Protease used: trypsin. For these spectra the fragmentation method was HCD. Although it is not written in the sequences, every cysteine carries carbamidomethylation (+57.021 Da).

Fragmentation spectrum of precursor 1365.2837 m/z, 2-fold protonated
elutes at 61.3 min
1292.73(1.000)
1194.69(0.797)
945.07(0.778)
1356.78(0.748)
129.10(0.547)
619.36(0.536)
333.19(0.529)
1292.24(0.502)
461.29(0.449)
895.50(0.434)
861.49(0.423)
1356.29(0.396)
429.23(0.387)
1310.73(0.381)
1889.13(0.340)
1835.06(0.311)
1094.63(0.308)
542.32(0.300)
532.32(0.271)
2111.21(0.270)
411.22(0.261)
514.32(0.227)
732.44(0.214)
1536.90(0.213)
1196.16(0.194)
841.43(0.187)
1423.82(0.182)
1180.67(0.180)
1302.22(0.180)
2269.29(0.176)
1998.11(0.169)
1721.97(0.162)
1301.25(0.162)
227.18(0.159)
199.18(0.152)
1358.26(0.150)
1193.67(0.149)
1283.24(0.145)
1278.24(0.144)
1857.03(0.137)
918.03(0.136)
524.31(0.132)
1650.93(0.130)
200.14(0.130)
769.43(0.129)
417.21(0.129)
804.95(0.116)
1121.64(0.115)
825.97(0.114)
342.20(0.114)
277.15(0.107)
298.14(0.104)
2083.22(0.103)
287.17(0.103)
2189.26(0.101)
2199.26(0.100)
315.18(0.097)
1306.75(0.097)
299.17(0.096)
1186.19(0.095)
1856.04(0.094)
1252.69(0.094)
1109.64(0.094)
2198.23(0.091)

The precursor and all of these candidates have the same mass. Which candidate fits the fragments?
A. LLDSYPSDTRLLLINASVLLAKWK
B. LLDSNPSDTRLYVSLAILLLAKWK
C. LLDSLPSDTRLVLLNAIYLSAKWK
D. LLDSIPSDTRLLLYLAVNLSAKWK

C. Ion types: b and y; matched: 10 for A, 10 for B, 31 for C and 20 for D.

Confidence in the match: confident, 99%
Assignments: y2 = 333.19, y3 = 461.29, y4 = 532.32, y5 = 619.36, y6 = 732.44, y7 = 895.50, y10 = 1193.67, y11 = 1306.75, y16 = 1889.13, y16^2 = 945.07, y19^2 = 1094.63, y21^2 = 1194.69, b2 = 227.18, b3 = 342.20, b4 = 429.23, b5 = 542.32, b8 = 841.43, b12 = 1310.73, b13 = 1423.82, b14 = 1536.90, b15 = 1650.93, b15^2 = 825.97, b16 = 1721.97, b16^2 = 861.49, b17 = 1835.06, b17^2 = 918.03, b18 = 1998.11, b19 = 2111.21, b20 = 2198.23, b21 = 2269.29, b23^2 = 1292.24, y1-18 = 129.10, y2-18 = 315.18, b4-18 = 411.22, b5-18 = 524.31, b12-18 = 1292.73, b23-18^2 = 1283.24, a2 = 199.18, a5 = 514.32, a19 = 2083.22, precursor-18^2 = 1356.29, precursor-17^2 = 1356.78, int AK = 200.14, int IY = 277.15, int SAK = 287.17, int LNA = 299.17